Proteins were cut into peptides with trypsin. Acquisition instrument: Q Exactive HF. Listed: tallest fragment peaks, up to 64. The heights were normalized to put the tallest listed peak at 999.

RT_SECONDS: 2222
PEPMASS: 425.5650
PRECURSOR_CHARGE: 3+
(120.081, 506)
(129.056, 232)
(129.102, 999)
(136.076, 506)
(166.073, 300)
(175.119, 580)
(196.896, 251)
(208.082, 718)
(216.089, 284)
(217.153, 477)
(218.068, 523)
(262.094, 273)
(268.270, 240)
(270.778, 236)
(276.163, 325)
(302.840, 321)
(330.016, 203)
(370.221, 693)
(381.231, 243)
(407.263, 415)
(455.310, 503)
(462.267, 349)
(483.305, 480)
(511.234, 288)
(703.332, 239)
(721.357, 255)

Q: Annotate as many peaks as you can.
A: {"175.119": "y1", "276.163": "y2", "370.221": "b3", "455.310": "a4", "462.267": "y4", "483.305": "b4", "703.332": "y7-H2O", "721.357": "y7"}

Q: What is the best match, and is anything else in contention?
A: RVNLADGSSVTR, probability 0.99